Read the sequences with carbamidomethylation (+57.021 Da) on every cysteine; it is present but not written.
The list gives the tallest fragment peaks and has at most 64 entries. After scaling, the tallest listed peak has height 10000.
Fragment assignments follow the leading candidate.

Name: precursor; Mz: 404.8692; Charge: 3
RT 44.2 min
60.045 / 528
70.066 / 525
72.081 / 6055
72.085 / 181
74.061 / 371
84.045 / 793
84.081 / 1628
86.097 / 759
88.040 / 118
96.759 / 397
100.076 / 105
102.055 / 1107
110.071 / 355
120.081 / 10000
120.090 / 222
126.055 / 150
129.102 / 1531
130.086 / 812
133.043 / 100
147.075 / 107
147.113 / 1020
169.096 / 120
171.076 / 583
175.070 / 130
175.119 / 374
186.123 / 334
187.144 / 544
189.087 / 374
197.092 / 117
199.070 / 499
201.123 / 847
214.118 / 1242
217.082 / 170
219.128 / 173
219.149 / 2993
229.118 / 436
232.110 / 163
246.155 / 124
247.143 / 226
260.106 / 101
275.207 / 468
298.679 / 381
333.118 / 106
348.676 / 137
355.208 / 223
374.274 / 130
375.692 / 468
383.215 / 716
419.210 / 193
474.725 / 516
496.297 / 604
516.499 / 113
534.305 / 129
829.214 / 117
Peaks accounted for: 60.05 = immonium S; 72.08 = immonium V; 74.06 = y1++; 84.05 = immonium E-H2O; 84.08 = immonium K-NH3; 102.06 = immonium E; 120.08 = immonium F; 129.10 = y1-H2O; 130.09 = y1-NH3; 133.04 = immonium C(cam); 147.08 = int(SS-CO); 147.11 = y1; 175.07 = int(SS); 189.09 = int(ES-CO); 199.07 = int(ES-H2O); 201.12 = int(VE-CO); 217.08 = int(ES); 219.15 = a2; 229.12 = int(VE); 232.11 = int(CV-CO); 247.14 = b2; 260.11 = int(CV); 275.21 = y2; 374.27 = y3; 375.69 = y6++; 419.21 = y7++; 474.73 = y8-H2O++; 534.31 = y4
Match: FVESSECVKK (99%)
Modifications: only the fixed ones | Formula: C52H85N13O18S | Explained intensity: 78% | Backbone bonds with an ion: 7 of 9 | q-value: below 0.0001 | Protein: Prefoldin subunit 5 (TRIADDRAFT_53868, B3RQD6) | Residues: 47-56

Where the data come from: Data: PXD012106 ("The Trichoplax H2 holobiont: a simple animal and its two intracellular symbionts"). Species of origin: Trichoplax sp. H2. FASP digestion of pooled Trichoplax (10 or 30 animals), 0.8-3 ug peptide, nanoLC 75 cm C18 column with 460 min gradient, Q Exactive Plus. Sample conditions: material: whole animals. Protein cleavage by trypsin. Acquired with HCD fragmentation.